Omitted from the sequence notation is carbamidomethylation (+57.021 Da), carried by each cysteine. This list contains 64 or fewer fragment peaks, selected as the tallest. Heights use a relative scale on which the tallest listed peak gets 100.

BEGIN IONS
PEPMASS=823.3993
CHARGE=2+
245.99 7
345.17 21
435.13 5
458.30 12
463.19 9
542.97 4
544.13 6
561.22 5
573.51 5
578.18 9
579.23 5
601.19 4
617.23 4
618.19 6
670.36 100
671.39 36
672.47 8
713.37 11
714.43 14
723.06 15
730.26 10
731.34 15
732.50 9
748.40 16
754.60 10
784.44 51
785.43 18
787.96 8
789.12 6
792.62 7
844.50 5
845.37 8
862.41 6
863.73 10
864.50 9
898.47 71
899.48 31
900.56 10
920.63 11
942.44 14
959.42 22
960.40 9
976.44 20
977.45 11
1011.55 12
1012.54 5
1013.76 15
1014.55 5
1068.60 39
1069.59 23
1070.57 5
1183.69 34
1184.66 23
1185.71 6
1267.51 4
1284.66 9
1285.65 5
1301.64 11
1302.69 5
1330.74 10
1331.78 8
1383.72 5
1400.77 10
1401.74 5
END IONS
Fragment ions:
y3 345.17
y4 458.30
y5 573.51
y6 670.36
y7 784.44
y8 898.47
y9 1011.55
y10 1068.60
y11 1183.69
y12 1330.74
y13++ 723.06
b4 463.19
b5 578.18
b7 748.40
b8 862.41
b9 976.44
b12 1301.64
b13 1400.77
b5-NH3 561.22
b6-H2O 617.23
b6-NH3 618.19
b7-H2O 730.26
b7-NH3 731.34
b8-H2O 844.50
b8-NH3 845.37
b9-NH3 959.42
b13-NH3 1383.72
a4 435.13
y6 isotope 671.39
b7-NH3 isotope 732.50
y7 isotope 785.43
y8 isotope 899.48
b9-NH3 isotope 960.40
b9 isotope 977.45
y9 isotope 1012.54
y10 isotope 1069.59
y11 isotope 1184.66
b12 isotope 1302.69
y12 isotope 1331.78
b13 isotope 1401.74
Sequence: SNNFDGLNNPDIVAR
Match confidence: 0.99
Modifications: none; Elemental formula: C69H108N22O25; Monoisotopic mass: 1644.7856 Da; Precursor error: -0.9 ppm; Neutral mass: 1644.784 Da

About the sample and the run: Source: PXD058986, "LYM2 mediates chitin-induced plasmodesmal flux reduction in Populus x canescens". This sample is of Populus tremula x Populus alba origin. Sample details: strain: INRA 717-1B4; material: leaf; extract: chitin bead affinity pull-down, SDS-PAGE gel slice in-gel tryptic digest. Peptides were produced with trypsin as the protease. Instrument for these spectra: LTQ Orbitrap Velos. Low-resolution MS/MS; allow 0.5 m/z on fragment masses.